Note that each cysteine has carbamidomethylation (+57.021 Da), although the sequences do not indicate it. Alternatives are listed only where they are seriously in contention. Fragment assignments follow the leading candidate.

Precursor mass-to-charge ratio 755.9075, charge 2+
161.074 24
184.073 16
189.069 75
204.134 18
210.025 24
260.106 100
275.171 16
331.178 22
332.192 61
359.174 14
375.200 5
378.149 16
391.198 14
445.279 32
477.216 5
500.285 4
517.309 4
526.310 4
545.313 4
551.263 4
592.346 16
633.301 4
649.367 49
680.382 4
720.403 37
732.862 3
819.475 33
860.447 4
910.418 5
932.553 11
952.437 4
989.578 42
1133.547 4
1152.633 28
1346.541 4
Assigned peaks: 204.134 = y2, 275.171 = y3, 332.192 = y4, 445.279 = y5, 592.346 = y6, 649.367 = y7, 720.403 = y8, 819.475 = y9, 932.553 = y10, 989.578 = y11, 1152.633 = y12, 189.069 = b2, 260.106 = b3, 359.174 = b4, 161.074 = a2, 331.178 = a4, 375.200 = internal-VAGF, 391.198 = internal-AVYG
Sequences that fit:
1. GMAVYGIVAGFIGAGK [0.99]
Chemical formula: C70H111N17O18S | Precursor error: -0.6 ppm | Cleavages seen: 13 of 15 | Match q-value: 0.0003 | Protein match: Uncharacterized protein (LOC106570873, A0ABM3CXL7) | Protein positions: 399-414 | Protein's organism: Salmo salar | Observed mass: 1509.800 Da | Order taken from the database: G1-M2, G15-K16

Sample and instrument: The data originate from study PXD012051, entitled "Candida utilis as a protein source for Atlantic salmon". Source organism: Salmo salar. Recorded for this sample: material: blood plasma. The peptides result from digestion with trypsin. What were the spectra measured on? Q Exactive.